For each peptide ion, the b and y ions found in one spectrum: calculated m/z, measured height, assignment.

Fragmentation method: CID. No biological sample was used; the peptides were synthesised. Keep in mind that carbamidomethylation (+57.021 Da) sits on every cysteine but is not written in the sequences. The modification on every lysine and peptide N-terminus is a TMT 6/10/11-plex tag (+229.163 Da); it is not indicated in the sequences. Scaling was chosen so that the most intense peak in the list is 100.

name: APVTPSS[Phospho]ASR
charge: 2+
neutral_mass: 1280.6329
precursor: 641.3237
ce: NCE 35
mz: [262.151, 294.113, 301.207, 333.188, 342.639, 393.163, 398.260, 442.697, 491.224, 497.328, 500.186, 587.219, 598.376, 684.271, 695.429, 782.461, 785.319, 884.387, 949.459, 981.440, 1020.496, 1107.528]
I: [11, 2, 100, 33, 1, 2, 15, 7, 9, 31, 11, 53, 95, 29, 12, 12, 11, 55, 2, 58, 4, 15]
ann: ["y2", "y5^2", "b1", "y3", "y6^2", "y7^2", "b2", "y8^2", "y9^2", "b3", "y4", "y5", "b4", "y6", "b5", "b6", "y7", "y8", "b7", "y9", "b8", "b9"]

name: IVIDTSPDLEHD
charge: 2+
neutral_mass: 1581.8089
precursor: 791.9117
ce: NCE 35
mz: [271.104, 343.254, 400.146, 442.323, 513.230, 514.712, 555.407, 571.254, 620.788, 628.257, 670.434, 725.310, 771.481, 812.342, 858.513, 913.390, 955.566, 1028.417, 1070.593, 1141.501, 1183.677, 1240.569, 1312.720]
I: [16, 10, 6, 9, 12, 2, 11, 4, 2, 2, 48, 100, 18, 4, 36, 25, 1, 6, 36, 6, 22, 9, 64]
ann: ["y2", "b1", "y3", "b2", "y4", "y9^2", "b3", "y10^2", "y11^2", "y5", "b4", "y6", "b5", "y7", "b6", "y8", "b7", "y9", "b8", "y10", "b9", "y11", "b10"]

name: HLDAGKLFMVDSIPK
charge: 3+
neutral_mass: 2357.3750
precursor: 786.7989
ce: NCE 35
mz: [367.229, 376.276, 444.274, 473.328, 480.313, 509.794, 540.832, 583.328, 586.413, 595.340, 597.374, 639.870, 666.377, 670.908, 673.445, 723.399, 736.428, 818.499, 843.476, 847.010, 882.528, 886.992, 887.540, 940.042, 943.534, 992.061, 996.584, 1018.580, 1080.657, 1165.649, 1193.741, 1278.733]
I: [10, 74, 3, 100, 7, 2, 10, 7, 9, 45, 14, 3, 8, 47, 38, 12, 64, 4, 90, 12, 61, 22, 26, 13, 40, 7, 26, 12, 3, 5, 1, 2]
ann: ["b1", "y1", "y6^2", "y2", "b2", "y7^2", "b6^2", "y8^2", "y3", "b3", "b7^2", "y9^2", "b4", "b8^2", "y4", "b5", "b9^2", "y10^2", "b11^2", "y11^2", "y12^2", "b12^2", "y6", "y13^2", "b13^2", "b14^2", "y14^2", "y7", "b6", "y8", "b7", "y9"]

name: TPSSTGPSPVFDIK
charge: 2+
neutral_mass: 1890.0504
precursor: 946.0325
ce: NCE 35
mz: [331.218, 376.276, 489.360, 515.303, 566.334, 594.845, 602.335, 604.387, 645.369, 688.885, 703.382, 732.401, 751.455, 760.404, 780.927, 850.524, 857.457, 947.576, 1034.608, 1131.661, 1140.610, 1188.683, 1287.678, 1289.730, 1376.762, 1402.705, 1463.794, 1515.789, 1560.847]
I: [22, 24, 100, 5, 1, 2, 9, 17, 2, 2, 18, 2, 26, 18, 43, 3, 1, 6, 4, 28, 15, 34, 10, 14, 7, 90, 3, 14, 59]
ann: ["b1", "y1", "y2", "b3", "y8^2", "y9^2", "b4", "y3", "y10^2", "y11^2", "b5", "y12^2", "y4", "b6", "y13^2", "y5", "b7", "y6", "y7", "y8", "b10", "y9", "b11", "y10", "y11", "b12", "y12", "b13", "y13"]